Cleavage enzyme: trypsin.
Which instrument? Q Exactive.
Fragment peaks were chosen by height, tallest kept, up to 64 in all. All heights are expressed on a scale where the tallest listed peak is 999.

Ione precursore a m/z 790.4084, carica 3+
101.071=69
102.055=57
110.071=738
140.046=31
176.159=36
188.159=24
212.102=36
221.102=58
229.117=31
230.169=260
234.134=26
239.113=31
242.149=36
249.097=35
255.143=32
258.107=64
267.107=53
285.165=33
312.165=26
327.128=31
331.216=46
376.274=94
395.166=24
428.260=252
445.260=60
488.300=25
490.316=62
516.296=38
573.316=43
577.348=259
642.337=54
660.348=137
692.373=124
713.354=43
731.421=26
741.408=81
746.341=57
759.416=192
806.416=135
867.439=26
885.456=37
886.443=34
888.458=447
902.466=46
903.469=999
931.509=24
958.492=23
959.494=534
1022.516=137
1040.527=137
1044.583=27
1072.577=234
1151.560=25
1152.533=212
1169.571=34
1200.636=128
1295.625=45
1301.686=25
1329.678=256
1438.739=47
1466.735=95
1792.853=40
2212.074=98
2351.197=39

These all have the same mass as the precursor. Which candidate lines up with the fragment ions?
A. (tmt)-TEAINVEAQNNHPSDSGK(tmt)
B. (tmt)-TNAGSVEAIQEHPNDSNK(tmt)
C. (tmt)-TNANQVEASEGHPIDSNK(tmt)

Answer: B

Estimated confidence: almost certain
Assignments: 101.07 -> imm(Q), 102.06 -> imm(E), 110.07 -> imm(H), 212.10 -> internal PN, 229.12 -> internal VE, 230.17 -> intact tag, 239.11 -> internal EH-CO, 242.15 -> internal IQ, 249.10 -> internal EH-H2O, 258.11 -> internal QE, 267.11 -> internal EH, 327.13 -> internal PND, 331.22 -> b(1), 376.27 -> y(1), 395.17 -> internal QEH, 445.26 -> b(2), 488.30 -> a(3), 490.32 -> y(2), 516.30 -> b(3), 573.32 -> b(4), 577.35 -> y(3), 642.34 -> b(5)-H2O, 660.35 -> b(5), 692.37 -> y(4), 731.42 -> a(6), 741.41 -> b(6)-H2O, 759.42 -> b(6), 806.42 -> y(5), 885.46 -> y(6)-H2O, 886.44 -> y(6)-NH3, 888.46 -> b(7), 903.47 -> y(6), 959.49 -> b(8), 1022.52 -> y(7)-H2O, 1040.53 -> y(7), 1044.58 -> a(9), 1072.58 -> b(9), 1151.56 -> y(8)-H2O, 1152.53 -> y(8)-NH3, 1169.57 -> y(8), 1200.64 -> b(10), 1301.69 -> a(11), 1329.68 -> b(11), 1438.74 -> a(12), 1466.74 -> b(12), 1792.85 -> b(15)